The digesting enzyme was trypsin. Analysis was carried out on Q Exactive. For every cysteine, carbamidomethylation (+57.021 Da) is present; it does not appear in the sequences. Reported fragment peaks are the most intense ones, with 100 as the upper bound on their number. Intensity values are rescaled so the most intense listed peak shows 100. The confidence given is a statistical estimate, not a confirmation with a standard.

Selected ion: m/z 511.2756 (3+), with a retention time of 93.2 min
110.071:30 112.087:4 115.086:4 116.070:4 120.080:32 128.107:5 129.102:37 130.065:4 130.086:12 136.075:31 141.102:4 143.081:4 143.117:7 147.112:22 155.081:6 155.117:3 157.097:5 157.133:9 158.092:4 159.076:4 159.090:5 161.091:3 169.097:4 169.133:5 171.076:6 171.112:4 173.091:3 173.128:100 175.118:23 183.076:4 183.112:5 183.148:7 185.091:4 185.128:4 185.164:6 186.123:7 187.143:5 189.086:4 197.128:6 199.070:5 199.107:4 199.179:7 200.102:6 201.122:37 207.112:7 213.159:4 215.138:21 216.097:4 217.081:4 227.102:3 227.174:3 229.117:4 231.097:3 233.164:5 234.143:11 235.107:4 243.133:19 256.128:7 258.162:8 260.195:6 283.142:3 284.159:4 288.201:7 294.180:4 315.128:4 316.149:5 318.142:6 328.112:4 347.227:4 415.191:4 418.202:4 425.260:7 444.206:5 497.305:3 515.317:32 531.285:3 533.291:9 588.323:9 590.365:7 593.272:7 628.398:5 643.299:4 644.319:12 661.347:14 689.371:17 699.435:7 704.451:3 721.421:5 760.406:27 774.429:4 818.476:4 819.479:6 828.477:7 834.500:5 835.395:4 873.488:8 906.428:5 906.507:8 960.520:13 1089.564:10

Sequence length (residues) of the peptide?
Peptide length = 13 residues.

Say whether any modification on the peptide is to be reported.
No.

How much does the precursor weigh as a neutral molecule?
Neutral mass = 3 × (m/z − 1.00728) = 1530.805 Da.

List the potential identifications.
* TVLEESLATYHLR [0.99]

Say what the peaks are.
imm. H: 110.07
imm. R-NH3: 112.09
imm. Y: 136.08
y_1-NH3: 158.09
a_2: 173.13
y_1: 175.12
b_2-H2O: 183.11
b_2: 201.12
y_2: 288.20
y_3: 425.26
y_4: 588.32
y_5: 689.37
y_6: 760.41
y_7: 873.49
y_8: 960.52
y_9: 1089.56
Apparently also in the isolation window: M[+15.9949]KPGYLEALPGTLK, charge 3, m/z 511.95; its peaks: y_1 147.11, y_2 260.20, y_5 515.32, b_5 593.27, y_6 628.40, y_7 699.44, y_8 828.48, b_7 835.40